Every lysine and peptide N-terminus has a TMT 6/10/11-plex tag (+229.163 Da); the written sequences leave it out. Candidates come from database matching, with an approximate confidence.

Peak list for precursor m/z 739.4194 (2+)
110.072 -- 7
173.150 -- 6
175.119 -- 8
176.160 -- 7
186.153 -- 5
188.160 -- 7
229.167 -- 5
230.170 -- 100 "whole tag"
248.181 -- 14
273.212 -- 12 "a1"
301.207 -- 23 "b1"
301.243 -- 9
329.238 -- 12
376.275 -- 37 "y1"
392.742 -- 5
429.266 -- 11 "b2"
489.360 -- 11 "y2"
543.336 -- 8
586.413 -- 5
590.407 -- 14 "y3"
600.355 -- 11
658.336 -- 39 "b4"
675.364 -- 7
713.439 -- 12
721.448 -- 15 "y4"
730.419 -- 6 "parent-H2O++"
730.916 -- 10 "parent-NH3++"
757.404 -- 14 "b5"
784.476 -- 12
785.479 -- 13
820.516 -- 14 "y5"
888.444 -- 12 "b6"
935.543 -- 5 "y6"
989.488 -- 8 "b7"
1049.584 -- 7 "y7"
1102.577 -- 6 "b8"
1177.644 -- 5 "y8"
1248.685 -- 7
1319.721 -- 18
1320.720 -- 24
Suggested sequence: AQNDVMTLK, almost certain, 99%
Modified residues: only the fixed ones | Error: -9.0 ppm | Matched intensity: 63% | Backbone bonds with an ion: 8 of 8 | Protein match: B-cell receptor-associated protein (BCAP29, F6ZWF1) | Measured neutral mass: 1476.824 Da | Residues whose order the peaks leave open: none

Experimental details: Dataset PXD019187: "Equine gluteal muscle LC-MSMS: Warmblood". Source species: Equus caballus. The protease here was trypsin. Instrument | Q Exactive HF.